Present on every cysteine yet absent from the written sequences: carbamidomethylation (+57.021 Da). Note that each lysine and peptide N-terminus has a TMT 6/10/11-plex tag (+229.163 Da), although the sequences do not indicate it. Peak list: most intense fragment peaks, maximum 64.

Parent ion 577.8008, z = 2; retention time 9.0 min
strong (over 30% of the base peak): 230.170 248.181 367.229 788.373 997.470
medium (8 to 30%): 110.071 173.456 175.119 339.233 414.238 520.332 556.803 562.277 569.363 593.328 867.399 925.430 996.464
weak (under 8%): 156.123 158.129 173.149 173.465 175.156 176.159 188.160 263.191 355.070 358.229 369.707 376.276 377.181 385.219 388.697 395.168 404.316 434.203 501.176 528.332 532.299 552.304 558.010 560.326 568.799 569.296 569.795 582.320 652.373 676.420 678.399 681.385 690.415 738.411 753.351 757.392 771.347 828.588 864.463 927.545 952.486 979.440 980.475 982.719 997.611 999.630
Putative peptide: HPECNLR
Match confidence: likely
Marked peaks: 175.119 [y1 +R] | 562.277 [y4 +CNL] | 788.373 [y6 +PE] | 367.229 [b1 +H] | 593.328 [b3 +PE] | 753.351 [b4 +C] | 377.181 [b4++] | 867.399 [b5 +N] | 434.203 [b5++] | 980.475 [b6 +L] | 385.219 [y3-NH3] | 771.347 [y6-NH3] | 339.233 [a1] | 952.486 [a6] | 568.799 [precursor-H2O++] | 501.176 [int(PECN)] | 110.071 [Imm-H] | 230.170 [whole tag]

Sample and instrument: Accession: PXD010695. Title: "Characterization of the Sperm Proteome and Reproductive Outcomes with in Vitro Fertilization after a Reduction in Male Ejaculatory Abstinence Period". Sample organism: Homo sapiens. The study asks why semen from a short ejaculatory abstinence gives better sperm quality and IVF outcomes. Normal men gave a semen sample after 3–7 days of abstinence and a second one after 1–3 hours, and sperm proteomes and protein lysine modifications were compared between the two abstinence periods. Conditions of this sample: material: sperm from semen; clinical group: normal. Enzyme used for proteolysis: trypsin. Acquired on Orbitrap Fusion with HCD.